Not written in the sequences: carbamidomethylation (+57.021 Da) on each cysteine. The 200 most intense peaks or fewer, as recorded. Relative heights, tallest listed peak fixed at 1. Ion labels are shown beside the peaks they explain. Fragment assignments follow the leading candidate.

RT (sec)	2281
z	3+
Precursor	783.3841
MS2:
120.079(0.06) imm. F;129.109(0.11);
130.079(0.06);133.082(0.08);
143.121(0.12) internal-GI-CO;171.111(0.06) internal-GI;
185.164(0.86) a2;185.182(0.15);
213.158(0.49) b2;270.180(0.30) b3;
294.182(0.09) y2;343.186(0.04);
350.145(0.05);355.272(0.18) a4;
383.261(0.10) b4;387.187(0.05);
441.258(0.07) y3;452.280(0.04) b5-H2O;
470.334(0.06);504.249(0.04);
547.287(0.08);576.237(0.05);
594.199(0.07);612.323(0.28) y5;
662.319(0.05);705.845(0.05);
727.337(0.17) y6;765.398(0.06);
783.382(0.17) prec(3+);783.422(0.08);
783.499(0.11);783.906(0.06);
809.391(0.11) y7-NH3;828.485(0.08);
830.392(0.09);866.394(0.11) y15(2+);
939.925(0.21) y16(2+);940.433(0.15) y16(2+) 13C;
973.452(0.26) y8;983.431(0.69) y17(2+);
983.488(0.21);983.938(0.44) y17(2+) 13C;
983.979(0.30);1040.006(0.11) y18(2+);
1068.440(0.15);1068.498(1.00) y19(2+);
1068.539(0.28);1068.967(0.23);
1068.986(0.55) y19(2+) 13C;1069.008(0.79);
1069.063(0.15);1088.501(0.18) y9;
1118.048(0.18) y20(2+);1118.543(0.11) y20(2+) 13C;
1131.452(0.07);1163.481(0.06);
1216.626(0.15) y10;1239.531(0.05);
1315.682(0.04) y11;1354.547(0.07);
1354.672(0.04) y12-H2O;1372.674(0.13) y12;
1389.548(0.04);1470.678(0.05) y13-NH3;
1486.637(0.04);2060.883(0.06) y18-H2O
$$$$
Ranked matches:
- LVGISFDEDGVKDFVDGNFFK, probability 0.99
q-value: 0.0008; Observed mass: 2347.130 Da; Residues the ladder does not order: D7-D9, F14-V15, G17-N18, F20-K21

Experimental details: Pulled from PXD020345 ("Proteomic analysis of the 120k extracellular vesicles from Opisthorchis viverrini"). Derived from Opisthorchis viverrini. Vesicles from adult fluke culture medium purified by ultracentrifugation and an iodixanol gradient; trypsin shaving, sonication cargo release, Triton/SDS membrane solubilisation; in-gel digestion (5 slices); Eksigent nanoLC C18, TripleTOF 6600, positive mode, information-dependent acquisition. Sample conditions: material: 120k extracellular vesicles from adult worm excretory/secretory products; medium: RPMI 1640 with 1% glucose; extract: intravesicular cargo proteins (sonication release); fraction: gel slice 5. Proteolysis was carried out with trypsin. Spectra from TripleTOF 6600.